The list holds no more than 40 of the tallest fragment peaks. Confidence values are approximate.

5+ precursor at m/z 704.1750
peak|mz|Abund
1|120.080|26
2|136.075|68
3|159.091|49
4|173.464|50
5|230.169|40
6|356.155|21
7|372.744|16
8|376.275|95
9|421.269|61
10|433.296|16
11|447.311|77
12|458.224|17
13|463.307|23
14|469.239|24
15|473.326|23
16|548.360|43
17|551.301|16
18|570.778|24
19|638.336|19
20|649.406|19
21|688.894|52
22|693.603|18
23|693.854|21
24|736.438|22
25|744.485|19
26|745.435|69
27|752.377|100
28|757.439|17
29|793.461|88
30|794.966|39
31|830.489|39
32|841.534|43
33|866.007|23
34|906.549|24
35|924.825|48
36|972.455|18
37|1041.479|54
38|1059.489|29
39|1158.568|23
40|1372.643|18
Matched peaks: {"y1 +K[TMT6plex]": 376.275, "y2 +A": 447.311, "y3 +T": 548.360, "y4 +T": 649.406, "y5 +S": 736.438, "y6 +G": 793.461, "y7 +I": 906.549, "b3 +[TMT6plex]-ASY": 551.301, "b4 +S": 638.336, "b5 +N": 752.377, "b7 +YG": 972.455, "b8 +S": 1059.489, "b9 +V": 1158.568, "b11 +VD": 1372.643, "b8-H2O": 1041.479, "internal-PGSN": 356.155, "internal-PGSNI": 469.239, "imm Y": 136.075, "imm W": 159.091, "whole tag": 230.169}
Match: [TMT6plex]-ASYSNYGSVVDVLAPGSNILSTWIGSTTAK[TMT6plex]
ID confidence: 0.90
Modifications: a TMT 6/10/11-plex tag on the N-terminus and a TMT 6/10/11-plex tag on K30; Formula: C152[13C]8H252N36[15N]2O50; Monoisotopic mass: 3515.8554 Da; Precursor mass error: -4.8 ppm; Intensity explained: 57%; Source protein: Alkaline protease-like protein (CTHT_0040330, G0S9Y5); Precursor neutral mass: 3515.839 Da

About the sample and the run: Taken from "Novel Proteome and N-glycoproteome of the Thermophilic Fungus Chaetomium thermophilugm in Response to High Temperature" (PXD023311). The sample was taken from Thermochaetoides thermophila. The protein sample was treated with trypsin for digestion. The spectra come from Q Exactive Plus, and fragmentation was by HCD.